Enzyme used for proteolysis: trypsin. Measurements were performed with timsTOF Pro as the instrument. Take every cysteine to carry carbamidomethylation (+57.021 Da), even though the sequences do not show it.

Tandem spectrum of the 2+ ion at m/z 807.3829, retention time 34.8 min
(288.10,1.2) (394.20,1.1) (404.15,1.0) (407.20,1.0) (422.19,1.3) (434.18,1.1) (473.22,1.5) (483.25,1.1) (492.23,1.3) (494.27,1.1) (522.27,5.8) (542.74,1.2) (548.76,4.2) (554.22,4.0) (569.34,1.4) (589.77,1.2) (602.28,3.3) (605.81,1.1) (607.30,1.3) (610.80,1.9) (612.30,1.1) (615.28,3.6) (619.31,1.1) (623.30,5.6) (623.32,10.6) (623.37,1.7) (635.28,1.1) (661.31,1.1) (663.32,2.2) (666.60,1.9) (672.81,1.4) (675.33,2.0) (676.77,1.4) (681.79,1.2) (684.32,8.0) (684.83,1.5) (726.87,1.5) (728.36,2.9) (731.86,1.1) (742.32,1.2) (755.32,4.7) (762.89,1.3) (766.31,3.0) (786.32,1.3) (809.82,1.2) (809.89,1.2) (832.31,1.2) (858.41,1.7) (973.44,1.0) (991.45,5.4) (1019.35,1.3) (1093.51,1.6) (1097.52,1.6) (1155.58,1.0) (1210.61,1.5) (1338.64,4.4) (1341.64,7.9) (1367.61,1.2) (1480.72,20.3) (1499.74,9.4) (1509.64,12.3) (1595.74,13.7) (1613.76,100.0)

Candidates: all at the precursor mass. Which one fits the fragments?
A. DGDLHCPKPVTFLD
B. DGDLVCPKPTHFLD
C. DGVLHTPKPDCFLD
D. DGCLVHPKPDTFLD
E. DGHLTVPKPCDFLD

C, i.e. DGVLHTPKPDCFLD. Ion matches (b and y): 5 for A, 5 for B, 10 for C, 4 for D and 7 for E.

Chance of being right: 99%
Peak labels:
y3 +FLD 394.20
y4 +C 554.22
y6 +PD 766.31
y8 +PK 991.45
y10²⁺ +HT 615.28
b5 522.27
b6 +T 623.32
b11²⁺ 610.80
b12²⁺ +F 684.32
b13 +L 1480.72
y8-H2O 973.44
y11-NH3²⁺ 663.32
b11-NH3²⁺ 602.28
b12-H2O²⁺ 675.33
b13-H2O²⁺ 731.86
a5 494.27
precursor 1613.76